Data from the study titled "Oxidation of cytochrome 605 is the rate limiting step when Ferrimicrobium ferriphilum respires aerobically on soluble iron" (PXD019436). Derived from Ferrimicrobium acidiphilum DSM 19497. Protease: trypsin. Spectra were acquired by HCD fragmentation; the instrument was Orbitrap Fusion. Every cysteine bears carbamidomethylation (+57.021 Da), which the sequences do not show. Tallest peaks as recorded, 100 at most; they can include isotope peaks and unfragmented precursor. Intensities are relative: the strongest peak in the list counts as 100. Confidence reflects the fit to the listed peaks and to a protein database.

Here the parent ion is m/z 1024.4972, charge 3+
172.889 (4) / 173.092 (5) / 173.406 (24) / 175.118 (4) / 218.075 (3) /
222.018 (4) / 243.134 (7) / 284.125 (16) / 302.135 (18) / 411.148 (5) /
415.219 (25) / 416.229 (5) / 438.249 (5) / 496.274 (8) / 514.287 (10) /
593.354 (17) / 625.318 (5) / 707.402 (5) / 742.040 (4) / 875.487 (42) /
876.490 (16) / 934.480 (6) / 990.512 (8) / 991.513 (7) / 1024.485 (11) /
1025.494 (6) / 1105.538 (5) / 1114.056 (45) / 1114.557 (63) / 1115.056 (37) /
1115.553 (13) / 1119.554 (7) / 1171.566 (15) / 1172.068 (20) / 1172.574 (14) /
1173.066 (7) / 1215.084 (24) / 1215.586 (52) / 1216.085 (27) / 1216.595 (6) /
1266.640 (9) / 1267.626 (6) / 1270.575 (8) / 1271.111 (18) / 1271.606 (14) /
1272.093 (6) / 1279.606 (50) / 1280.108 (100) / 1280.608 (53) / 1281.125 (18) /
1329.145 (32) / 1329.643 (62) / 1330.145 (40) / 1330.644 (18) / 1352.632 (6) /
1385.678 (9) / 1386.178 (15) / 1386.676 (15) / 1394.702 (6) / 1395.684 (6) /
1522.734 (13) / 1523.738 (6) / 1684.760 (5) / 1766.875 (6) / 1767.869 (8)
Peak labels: [(175.118, "y1 +R"), (593.354, "y5"), (707.402, "y6 +N"), (875.487, "y8 +PA"), (438.249, "y8²⁺"), (990.512, "y9 +N[Deamidated]"), (1119.554, "y10 +E"), (1266.640, "y11 +F"), (1394.702, "y12 +Q"), (1522.734, "y13 +Q"), (1766.875, "y15 +ML"), (1114.056, "y19²⁺"), (1171.566, "y20²⁺ +D"), (1215.084, "y21²⁺ +S"), (1279.606, "y22²⁺ +E"), (1329.145, "y23²⁺ +V"), (1385.678, "y24²⁺ +L"), (173.092, "b2 +AT"), (302.135, "b3 +E"), (415.219, "b4 +L"), (514.287, "b5 +V"), (1105.538, "y19-NH3²⁺"), (1271.111, "y22-NH3²⁺"), (284.125, "b3-H2O"), (496.274, "b5-H2O"), (625.318, "b6-H2O"), (243.134, "internal-EL"), (876.490, "y8 13C"), (991.513, "y9 13C"), (1114.557, "y19²⁺ 13C"), (1115.056, "y19²⁺ 13C2"), (1115.553, "y19²⁺ 13C3"), (1172.068, "y20²⁺ 13C"), (1172.574, "y20²⁺ 13C2"), (1173.066, "y20²⁺ 13C3"), (1215.586, "y21²⁺ 13C"), (1216.085, "y21²⁺ 13C2"), (1216.595, "y21²⁺ 13C3"), (1271.606, "y22-NH3²⁺ 13C"), (1280.108, "y22²⁺ 13C"), (1280.608, "y22²⁺ 13C2"), (1329.643, "y23²⁺ 13C"), (1330.145, "y23²⁺ 13C2"), (1330.644, "y23²⁺ 13C3"), (1386.178, "y24²⁺ 13C"), (1386.676, "y24²⁺ 13C2"), (1523.738, "y13 13C"), (1767.869, "y15 13C")]
Candidates, best first:
1. ATELVESDPTYVMLQQFEN[Deamidated]PANPAIHR - confident
Modifications: deamidation on N19 | Chemical formula: C135H207N35O45S | Explained intensity: 89% | Backbone bonds with an ion: 17 of 26 | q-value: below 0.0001 | Protein match: Cysteine synthase (cysK1, A0A0D8FRU4) | Residues: 129-155 | Observed mass: 3070.470 Da | Order not fixed by the main ion series: A1-T2, P9-V12, M13-L14, P20-A21, P23-H26